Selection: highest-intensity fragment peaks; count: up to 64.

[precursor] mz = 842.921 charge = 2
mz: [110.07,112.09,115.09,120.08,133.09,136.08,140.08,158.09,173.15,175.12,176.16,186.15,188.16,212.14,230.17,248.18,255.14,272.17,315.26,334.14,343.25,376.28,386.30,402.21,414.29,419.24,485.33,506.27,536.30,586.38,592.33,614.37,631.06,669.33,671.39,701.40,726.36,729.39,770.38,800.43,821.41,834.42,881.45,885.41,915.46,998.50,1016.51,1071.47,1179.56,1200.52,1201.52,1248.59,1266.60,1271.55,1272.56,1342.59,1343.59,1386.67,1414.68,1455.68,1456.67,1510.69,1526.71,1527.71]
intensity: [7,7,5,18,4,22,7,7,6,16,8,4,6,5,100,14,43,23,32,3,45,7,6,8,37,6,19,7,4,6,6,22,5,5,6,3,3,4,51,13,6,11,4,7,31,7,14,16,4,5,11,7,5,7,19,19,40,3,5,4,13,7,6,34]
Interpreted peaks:
  175.12 y1
  272.17 y2
  419.24 y3
  506.27 y4
  669.33 y5
  770.38 y6
  885.41 y7
  1071.47 y9
  1200.52 y10
  1271.55 y11
  1342.59 y12
  343.25 b1
  414.29 b2
  485.33 b3
  614.37 b4
  671.39 b5
  800.43 b6
  915.46 b7
  1016.51 b8
  1179.56 b9
  1266.60 b10
  158.09 y1-NH3
  255.14 y2-NH3
  402.21 y3-NH3
  998.50 b8-H2O
  1248.59 b10-H2O
  315.26 a1
  386.30 a2
  586.38 a4
  112.09 immonium R-NH3
  120.08 immonium F
  136.08 immonium Y
  230.17 cleaved tag
Possible peptides:
1. (+229.16)-LAAEGEDTYSFPR [99%]
Formula: C72[13C]4H114N17[15N]O25 | Calculated mass: 1683.8307 Da | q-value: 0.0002 | From protein: tRNA N6-adenosine threonylcarbamoyltransferase (tsaD, Q99SK3) | Taxon: Staphylococcus aureus | Order not shown by the fragments: none

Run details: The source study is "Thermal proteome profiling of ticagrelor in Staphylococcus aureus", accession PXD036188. Taxonomy: Staphylococcus aureus. Enzyme: trypsin. Acquired on Q Exactive.